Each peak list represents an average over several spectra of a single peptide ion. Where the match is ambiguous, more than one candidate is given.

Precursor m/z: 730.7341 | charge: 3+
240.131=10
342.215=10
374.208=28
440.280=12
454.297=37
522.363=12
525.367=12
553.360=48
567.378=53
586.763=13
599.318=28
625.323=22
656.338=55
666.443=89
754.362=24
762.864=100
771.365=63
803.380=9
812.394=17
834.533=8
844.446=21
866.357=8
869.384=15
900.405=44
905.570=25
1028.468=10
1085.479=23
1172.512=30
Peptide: LINLLVPAALSGQEDGPQAQR (confident, 99%)
Mods: none
Chemical formula: C95H160N28O31
Calculated monoisotopic mass: 2189.1804 Da
Residues whose order the peaks leave open: L1-L4, P7-A8, P17-Q18, A19-R21
Identified fragments:
240.131=10 int PAA
342.215=10 ?
374.208=28 y3
440.280=12 int NLLV
454.297=37 b4
522.363=12 ?
525.367=12 ?
553.360=48 ?
567.378=53 b5
586.763=13 y11^2+
599.318=28 y5
625.323=22 ?
656.338=55 y6
666.443=89 b6
754.362=24 ?
762.864=100 y15^2+
771.365=63 y7
803.380=9 ?
812.394=17 y16^2+
834.533=8 b8
844.446=21 ?
866.357=8 ?
869.384=15 ?
900.405=44 y8
905.570=25 b9
1028.468=10 y9
1085.479=23 y10
1172.512=30 y11

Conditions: The analysed material came from Zea mays. MS/MS fragmentation: CID.